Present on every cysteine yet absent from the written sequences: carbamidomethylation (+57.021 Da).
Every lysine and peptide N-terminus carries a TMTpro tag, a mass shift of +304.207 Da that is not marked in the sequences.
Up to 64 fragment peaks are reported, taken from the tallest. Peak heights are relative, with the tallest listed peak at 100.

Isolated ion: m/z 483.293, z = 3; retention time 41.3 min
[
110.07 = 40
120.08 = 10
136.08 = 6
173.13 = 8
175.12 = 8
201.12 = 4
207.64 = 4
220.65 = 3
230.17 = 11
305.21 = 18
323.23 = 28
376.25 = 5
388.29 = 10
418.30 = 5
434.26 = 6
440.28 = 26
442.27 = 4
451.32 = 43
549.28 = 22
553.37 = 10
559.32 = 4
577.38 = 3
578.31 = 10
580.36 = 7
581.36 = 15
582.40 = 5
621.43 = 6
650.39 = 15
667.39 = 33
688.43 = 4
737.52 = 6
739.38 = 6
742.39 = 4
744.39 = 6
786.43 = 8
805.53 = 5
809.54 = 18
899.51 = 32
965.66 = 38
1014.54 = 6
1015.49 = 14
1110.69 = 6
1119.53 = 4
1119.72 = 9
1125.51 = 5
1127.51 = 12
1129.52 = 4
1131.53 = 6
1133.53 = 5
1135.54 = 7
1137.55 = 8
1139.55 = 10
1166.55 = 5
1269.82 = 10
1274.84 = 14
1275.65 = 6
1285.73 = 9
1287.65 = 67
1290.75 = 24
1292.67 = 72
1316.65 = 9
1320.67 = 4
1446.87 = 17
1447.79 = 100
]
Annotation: 451.32: y1, 580.36: y2, 667.39: y3, 434.26: y5(2+), 581.36: b2, 650.39: b3-H2O, 440.28: a1, 553.37: a2, 136.08: imm(Y), 305.21: tag ion
Match: YISLSEK
Confidence: 0.90
Alternatives: none close
Mods: only the fixed ones | Chemical formula: C54[13C]14H112N10[15N]4O19 | Theoretical neutral mass: 1446.8579 Da | Explained intensity: 19% | Bonds covered: 4 of 6 | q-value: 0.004 | Residues the ladder does not order: Y1-I2, S3-L4

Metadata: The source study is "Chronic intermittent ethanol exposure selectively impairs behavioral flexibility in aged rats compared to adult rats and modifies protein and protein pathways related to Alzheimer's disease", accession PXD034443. The analysed material came from Rattus norvegicus. Recorded for this sample: material: hippocampus; time: young adult (8 weeks old at start); tmt mix: ethanol gavage and water gavage rats; fraction: 13. Protein cleavage by trypsin. The measurements were made on Q Exactive HF.